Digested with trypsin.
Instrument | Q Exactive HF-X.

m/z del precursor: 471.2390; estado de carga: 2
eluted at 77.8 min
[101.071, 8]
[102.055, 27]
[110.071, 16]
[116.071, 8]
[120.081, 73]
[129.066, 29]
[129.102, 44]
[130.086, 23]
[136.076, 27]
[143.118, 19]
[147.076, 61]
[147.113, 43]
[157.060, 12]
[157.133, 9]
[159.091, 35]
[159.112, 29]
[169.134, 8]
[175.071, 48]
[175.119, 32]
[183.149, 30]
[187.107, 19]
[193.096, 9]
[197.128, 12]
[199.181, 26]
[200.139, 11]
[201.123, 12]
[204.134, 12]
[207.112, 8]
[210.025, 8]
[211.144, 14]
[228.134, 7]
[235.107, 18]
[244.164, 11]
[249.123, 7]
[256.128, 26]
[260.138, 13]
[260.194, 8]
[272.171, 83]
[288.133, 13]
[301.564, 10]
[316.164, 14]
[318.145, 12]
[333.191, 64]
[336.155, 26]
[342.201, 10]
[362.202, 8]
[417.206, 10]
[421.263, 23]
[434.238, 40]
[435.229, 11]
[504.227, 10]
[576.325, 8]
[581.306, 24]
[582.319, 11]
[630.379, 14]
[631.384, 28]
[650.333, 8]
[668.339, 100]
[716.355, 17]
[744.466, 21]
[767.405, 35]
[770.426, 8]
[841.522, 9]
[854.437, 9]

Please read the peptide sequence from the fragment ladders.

The precursor's neutral mass is 940.463 Da, given m/z 471.2390 and charge 2+.

The y series is read from the C-terminus and starts from water plus a proton (19.018):
y1 147.113: +128.095 = K
y2 333.191: +186.078 = W
y3 434.238: +101.047 = T
y4 581.306: +147.068 = F
y5 668.339: +87.033 = S
y6 767.405: +99.066 = V
y7 854.437: +87.032 = S
Beyond the last y ion, up to the whole peptide (MH+): 87.03 = S

Answer: the peptide is SSVSFTWK, with calculated mass 940.465 Da.

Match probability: 0.99
Interpreted peaks: 668.339 y5+ | 120.081 F immonium | 333.191 y2+ | 147.076 a2+ | 175.071 b2+ | 129.102 y1-H2O+ | 147.113 y1+ | 434.238 y3+ | 159.091 W immonium | 767.405 y6+ | 159.112 int(SV-CO) | 256.128 b3-H2O+ | 336.155 int(SFT) | 581.306 y4+ | 130.086 y1-NH3+ | 187.107 int(SV) | 235.107 int(SF) | 316.164 y2-NH3+ | 288.133 int(TW) | 260.138 int(TW-CO) | 157.060 b2-H2O+ | 318.145 int(SFT-H2O) | 854.437 y7+ | 207.112 int(SF-CO) | 650.333 y5-H2O+ | 249.123 int(FT)